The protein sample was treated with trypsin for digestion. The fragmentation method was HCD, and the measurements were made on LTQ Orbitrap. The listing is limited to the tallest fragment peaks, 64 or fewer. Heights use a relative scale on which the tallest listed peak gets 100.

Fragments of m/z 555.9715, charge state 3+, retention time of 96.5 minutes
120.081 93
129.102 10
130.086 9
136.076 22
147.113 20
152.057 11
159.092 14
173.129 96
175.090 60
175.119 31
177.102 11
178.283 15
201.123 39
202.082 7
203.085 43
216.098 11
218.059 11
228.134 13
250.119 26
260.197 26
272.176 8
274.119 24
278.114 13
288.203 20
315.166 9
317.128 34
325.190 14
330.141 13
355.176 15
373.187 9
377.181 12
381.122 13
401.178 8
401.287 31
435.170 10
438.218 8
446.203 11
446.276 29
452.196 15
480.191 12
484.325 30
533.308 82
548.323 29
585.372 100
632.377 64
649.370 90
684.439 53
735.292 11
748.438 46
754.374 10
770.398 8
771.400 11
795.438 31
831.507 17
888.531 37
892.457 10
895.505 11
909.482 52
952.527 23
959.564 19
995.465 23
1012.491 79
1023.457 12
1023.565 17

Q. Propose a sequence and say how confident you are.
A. SLINSQAGFVTM[Oxidation]ILR [99%]

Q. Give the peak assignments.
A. 120.081 = F immonium, 173.129 = a(2), 175.119 = y(1), 201.123 = b(2), 288.203 = y(2), 315.166 = internal INS, 325.190 = y(5) 2+, 330.141 = internal NSQ, 401.178 = internal NSQA, 401.287 = y(3), 484.325 = y(4)-CH4SO, 548.323 = y(4), 585.372 = y(5)-CH4SO, 649.370 = y(5), 684.439 = y(6)-CH4SO, 748.438 = y(6), 754.374 = b(8)-NH3, 771.400 = b(8), 831.507 = y(7)-CH4SO, 888.531 = y(8)-CH4SO, 895.505 = y(7), 952.527 = y(8), 959.564 = y(9)-CH4SO, 1023.565 = y(9)

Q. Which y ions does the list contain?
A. y1, y2, y3, y4, y5, y6, y7, y8 and y9.